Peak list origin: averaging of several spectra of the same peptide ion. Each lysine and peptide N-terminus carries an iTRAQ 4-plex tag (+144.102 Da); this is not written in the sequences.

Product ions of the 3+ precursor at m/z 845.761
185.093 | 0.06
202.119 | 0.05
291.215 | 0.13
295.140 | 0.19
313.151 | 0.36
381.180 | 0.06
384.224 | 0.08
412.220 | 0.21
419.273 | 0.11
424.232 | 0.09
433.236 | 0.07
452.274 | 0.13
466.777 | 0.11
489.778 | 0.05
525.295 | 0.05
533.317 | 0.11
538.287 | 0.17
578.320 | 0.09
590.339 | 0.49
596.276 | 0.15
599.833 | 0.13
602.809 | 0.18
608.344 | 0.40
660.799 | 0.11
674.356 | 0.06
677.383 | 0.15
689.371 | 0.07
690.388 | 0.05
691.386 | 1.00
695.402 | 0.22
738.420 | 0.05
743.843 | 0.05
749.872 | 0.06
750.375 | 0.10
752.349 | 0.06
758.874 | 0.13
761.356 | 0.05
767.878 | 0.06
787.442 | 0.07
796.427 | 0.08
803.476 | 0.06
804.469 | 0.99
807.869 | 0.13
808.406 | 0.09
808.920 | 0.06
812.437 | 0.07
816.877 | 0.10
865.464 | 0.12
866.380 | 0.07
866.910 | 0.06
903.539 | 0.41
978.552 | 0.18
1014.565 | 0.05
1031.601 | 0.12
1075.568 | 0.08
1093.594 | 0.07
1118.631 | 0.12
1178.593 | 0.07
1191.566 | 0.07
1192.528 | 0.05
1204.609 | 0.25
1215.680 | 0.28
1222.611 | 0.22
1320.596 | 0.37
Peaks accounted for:
y1: 291.215
y2: 419.273
y3: 533.317
y4: 590.339
y5: 691.386
y6: 804.469
y7: 903.539
y8: 1031.601
y9: 1118.631
y10: 1215.680
y10 2+: 608.344
b3: 452.274
b6: 695.402
b10: 1191.566
b10 2+: 596.276
b11: 1320.596
b11 2+: 660.799
b14 2+: 816.877
y5-NH3: 674.356
y6-NH3: 787.442
y8-NH3: 1014.565
y10-NH3 2+: 599.833
b5-H2O: 578.320
b6-H2O: 677.383
b8-H3PO4: 865.464
b8-H3PO4 2+: 433.236
b9-H3PO4: 978.552
b9-H3PO4 2+: 489.778
b11-H3PO4: 1222.611
b13-H2O 2+: 743.843
b14-H3PO4 2+: 767.878
b14-H2O 2+: 807.869
internal PS: 185.093
internal PSQ-H2O: 295.140
internal PSQ: 313.151
internal PSQV: 412.220
Rank 1: HGIGSVTS[+79.9663]IDEPSQVITGNQK
Confidence: good
Other contenders: HGIGSVT[+79.9663]SIDEPSQVITGNQK - speculative
Explained intensity: 76%; Bonds covered: 13 of 20; Residues whose order the peaks leave open: H1-I3, G4-V6, T7-D10

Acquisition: Sample organism: Mus musculus. Fragmentation: HCD.